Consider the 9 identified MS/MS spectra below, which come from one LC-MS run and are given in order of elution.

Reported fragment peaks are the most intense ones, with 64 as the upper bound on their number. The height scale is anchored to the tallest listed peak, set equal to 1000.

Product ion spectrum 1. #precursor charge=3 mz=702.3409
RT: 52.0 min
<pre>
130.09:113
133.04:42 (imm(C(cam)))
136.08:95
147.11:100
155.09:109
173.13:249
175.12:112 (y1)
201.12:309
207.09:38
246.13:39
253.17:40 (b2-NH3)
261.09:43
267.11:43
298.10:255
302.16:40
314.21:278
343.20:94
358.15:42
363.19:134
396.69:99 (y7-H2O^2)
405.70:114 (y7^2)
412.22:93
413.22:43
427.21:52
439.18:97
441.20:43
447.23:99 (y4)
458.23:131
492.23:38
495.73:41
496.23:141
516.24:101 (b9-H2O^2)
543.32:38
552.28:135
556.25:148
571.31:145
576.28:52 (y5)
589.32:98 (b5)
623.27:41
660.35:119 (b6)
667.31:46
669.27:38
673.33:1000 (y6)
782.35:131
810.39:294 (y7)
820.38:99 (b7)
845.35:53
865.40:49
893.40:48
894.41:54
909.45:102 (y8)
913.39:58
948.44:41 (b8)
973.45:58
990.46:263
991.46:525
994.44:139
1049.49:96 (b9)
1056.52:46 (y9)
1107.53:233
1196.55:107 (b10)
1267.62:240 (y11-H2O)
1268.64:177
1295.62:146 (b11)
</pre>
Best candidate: LRDFGAC[+57.0215]QTFVHPESQGR (0.99)
Theoretical neutral mass: 2103.9909 Da
Order not shown by the fragments: L1-G5, S15-G17
Another precursor seems to contribute: HC[+57.0215]IEELMESEK, 2+, precursor 702.81. Ions: 147.11 y1, 298.10 b2, 363.19 y3, 492.23 y4, 623.27 y5, 669.27 b5, 782.35 b6, 865.40 y7, 913.39 b7, 994.44 y8, 1107.53 y9

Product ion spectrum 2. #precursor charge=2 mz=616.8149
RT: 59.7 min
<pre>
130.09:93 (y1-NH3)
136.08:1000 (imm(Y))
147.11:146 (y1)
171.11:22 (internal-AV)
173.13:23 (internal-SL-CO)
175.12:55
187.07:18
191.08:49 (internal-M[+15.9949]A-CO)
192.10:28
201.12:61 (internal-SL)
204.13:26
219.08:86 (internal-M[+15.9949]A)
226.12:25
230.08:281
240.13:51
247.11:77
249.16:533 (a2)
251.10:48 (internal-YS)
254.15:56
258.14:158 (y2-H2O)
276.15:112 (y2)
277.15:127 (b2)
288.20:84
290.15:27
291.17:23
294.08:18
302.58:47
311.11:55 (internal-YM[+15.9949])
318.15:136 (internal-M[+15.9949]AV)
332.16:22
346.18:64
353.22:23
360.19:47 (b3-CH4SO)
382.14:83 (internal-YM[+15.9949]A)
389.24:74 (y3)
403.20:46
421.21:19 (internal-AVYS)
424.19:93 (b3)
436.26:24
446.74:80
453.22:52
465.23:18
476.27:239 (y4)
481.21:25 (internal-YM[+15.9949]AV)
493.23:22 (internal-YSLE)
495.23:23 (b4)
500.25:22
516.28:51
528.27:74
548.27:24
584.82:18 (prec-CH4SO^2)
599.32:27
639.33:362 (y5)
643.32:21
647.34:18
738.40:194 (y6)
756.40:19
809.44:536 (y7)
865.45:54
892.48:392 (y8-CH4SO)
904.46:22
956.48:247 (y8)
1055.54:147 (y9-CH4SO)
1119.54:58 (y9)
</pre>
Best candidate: IYM[+15.9949]AVYSLEK (0.99)
Theoretical neutral mass: 1231.6159 Da
Order not shown by the fragments: none

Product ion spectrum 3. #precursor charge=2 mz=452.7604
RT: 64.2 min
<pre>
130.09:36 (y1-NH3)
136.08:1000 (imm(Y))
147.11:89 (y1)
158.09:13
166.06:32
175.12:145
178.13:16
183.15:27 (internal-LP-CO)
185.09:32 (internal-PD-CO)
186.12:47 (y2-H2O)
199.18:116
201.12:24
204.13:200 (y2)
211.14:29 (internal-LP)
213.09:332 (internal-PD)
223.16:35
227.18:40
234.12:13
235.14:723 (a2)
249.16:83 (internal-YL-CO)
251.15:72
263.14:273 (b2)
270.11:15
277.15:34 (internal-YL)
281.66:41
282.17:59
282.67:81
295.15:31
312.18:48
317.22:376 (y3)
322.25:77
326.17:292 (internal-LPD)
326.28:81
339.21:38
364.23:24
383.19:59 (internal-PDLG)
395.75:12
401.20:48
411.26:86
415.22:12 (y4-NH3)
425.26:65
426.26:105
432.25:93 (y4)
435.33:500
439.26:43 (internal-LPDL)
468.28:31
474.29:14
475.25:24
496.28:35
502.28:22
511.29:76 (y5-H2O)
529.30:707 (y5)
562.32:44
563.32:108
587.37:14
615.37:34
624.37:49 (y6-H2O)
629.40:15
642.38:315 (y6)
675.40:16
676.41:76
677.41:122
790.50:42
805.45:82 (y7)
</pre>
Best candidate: VYLPDLGK (0.99)
Theoretical neutral mass: 903.5066 Da
Order not shown by the fragments: none

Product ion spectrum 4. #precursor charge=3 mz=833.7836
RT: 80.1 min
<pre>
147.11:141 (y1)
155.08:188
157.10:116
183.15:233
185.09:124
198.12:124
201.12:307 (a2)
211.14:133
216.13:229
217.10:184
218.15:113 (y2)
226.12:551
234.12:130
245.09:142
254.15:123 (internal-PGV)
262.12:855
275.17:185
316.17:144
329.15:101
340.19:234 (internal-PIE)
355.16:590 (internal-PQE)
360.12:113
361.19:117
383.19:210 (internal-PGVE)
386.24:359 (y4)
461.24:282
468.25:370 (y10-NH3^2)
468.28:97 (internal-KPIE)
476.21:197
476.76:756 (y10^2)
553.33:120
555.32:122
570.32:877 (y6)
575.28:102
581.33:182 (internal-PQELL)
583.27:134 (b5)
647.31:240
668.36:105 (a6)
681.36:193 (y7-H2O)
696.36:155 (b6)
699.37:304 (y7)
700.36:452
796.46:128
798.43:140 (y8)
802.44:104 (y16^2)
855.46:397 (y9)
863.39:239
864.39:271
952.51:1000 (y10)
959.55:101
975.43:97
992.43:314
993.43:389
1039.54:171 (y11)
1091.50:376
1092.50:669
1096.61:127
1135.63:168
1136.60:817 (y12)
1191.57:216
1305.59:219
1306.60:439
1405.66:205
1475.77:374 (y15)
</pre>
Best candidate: DLPQELLSKPIEPSPGVEPSPAAK (0.99)
Theoretical neutral mass: 2498.3268 Da
Order not shown by the fragments: D1-E5, L7-S8, P10-E12, P19-S20, P21-A22

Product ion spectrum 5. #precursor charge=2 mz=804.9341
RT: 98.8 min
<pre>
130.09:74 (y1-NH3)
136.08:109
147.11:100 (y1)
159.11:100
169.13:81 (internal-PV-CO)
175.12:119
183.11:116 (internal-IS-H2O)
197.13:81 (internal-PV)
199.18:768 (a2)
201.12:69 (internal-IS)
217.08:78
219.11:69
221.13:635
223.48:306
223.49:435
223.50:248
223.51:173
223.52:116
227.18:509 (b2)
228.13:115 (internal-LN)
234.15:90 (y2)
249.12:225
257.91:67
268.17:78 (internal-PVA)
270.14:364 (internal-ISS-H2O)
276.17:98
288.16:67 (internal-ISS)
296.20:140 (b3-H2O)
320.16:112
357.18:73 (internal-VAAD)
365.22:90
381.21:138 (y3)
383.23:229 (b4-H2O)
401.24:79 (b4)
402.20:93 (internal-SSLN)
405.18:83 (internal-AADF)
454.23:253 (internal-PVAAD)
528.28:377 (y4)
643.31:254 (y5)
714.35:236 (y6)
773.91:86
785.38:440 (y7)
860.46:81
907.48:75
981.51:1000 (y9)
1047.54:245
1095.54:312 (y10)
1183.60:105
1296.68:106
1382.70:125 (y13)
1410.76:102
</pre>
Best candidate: LISSLNPVAADFFSK (0.99)
Theoretical neutral mass: 1607.8559 Da
Order not shown by the fragments: P7-V8

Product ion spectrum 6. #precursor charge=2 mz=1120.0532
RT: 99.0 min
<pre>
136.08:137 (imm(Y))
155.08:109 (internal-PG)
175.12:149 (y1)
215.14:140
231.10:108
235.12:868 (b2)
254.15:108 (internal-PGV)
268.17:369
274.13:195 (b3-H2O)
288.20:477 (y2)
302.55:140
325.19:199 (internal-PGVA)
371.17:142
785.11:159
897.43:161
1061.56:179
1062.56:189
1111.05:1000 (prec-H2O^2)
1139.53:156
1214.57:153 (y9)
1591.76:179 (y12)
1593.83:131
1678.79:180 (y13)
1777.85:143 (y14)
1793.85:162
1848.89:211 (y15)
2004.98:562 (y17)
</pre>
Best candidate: HPGVAVSTYIYELYNEDLR (0.90)
Theoretical neutral mass: 2238.0957 Da
Order not shown by the fragments: H1-P2, G3-V4, T8-I10, Y11-D17

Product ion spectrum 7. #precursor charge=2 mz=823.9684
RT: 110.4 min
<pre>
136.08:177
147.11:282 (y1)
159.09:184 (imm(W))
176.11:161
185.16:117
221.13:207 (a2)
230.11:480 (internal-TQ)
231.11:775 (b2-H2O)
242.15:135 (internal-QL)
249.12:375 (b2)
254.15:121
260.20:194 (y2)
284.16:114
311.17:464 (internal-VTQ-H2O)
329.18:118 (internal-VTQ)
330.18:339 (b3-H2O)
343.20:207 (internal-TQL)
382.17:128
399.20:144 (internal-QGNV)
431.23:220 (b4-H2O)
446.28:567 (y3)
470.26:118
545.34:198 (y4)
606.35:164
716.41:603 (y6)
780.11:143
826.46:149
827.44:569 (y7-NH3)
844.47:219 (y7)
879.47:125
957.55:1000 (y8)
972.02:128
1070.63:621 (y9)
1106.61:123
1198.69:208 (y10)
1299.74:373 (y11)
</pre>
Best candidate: FTVTQLIQGNVWLK (0.99)
Theoretical neutral mass: 1645.9192 Da
Order not shown by the fragments: F1-T2, G9-N10

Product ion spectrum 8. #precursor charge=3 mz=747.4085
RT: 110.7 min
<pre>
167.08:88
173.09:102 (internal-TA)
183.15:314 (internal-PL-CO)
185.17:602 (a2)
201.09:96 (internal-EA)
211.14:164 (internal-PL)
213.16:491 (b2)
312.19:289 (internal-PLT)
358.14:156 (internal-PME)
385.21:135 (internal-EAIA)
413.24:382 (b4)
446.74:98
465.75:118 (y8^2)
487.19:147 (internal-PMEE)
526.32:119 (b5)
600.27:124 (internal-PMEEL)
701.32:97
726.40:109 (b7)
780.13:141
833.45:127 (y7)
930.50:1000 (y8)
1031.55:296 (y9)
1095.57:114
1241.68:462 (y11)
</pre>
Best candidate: IVEAIAETTAPLTPMEELLAK (0.90)
Theoretical neutral mass: 2239.2021 Da
Order not shown by the fragments: I1-V2, E3-A4, A6-E7, T8-A10, P11-L12, M15-K21

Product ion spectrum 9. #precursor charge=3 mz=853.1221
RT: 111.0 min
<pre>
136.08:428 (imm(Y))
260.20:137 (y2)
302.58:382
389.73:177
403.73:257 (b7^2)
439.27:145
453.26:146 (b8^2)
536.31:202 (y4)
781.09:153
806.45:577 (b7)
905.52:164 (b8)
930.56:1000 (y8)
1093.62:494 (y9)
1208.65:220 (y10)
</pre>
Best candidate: NHKDVLVVVDTEDYPALLEFLK (0.90)
Theoretical neutral mass: 2556.3476 Da
Order not shown by the fragments: N1-V7, V9-E12, P15-L18, E19-F20, L21-K22

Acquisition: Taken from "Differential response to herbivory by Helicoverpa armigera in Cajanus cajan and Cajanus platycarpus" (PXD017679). The biological source of the sample is Cajanus cajan. Recorded for this sample: material: leaf. Proteins were cut into peptides with trypsin. Data acquired on Q Exactive HF.